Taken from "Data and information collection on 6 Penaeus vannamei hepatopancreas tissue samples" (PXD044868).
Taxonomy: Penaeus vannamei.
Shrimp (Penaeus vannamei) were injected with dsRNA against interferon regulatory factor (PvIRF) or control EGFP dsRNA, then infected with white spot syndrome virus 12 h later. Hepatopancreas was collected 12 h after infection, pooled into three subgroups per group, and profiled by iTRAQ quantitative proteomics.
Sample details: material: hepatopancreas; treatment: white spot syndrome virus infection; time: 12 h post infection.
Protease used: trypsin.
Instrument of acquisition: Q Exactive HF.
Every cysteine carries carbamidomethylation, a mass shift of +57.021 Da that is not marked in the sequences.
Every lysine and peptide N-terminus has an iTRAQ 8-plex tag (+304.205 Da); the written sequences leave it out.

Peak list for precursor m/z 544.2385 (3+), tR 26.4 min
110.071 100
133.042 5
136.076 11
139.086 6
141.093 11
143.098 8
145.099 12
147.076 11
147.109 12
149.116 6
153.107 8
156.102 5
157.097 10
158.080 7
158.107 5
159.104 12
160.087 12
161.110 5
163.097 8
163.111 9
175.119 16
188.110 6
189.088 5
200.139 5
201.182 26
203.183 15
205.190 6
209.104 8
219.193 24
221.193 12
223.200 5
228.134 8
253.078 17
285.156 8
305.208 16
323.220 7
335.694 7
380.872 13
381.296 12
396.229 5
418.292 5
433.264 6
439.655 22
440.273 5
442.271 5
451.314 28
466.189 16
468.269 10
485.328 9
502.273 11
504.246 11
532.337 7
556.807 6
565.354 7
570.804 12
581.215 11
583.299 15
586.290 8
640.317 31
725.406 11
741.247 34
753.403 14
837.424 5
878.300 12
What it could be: {"YDGIHCDMCR": "near certain, 99%"}
Mods: only the fixed ones; Calculated mass: 1629.7005 Da; Bond coverage: 8 of 9; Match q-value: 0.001; Protein: Laminin subunit alpha (C7M84_002668, A0A423TQC0); Neutral mass: 1629.694 Da; Termini: one end was not made by the enzyme
Assigned peaks:
Imm-H 110.071
y5 741.247
b3 640.317
y6^2 439.655
y1 175.119
y3 466.189
b2 583.299
b4 753.403
y6 878.300
Imm-Y 136.076
a4 725.406
y4 581.215
b1 468.269
Imm-C(cam) 133.042
a1 440.273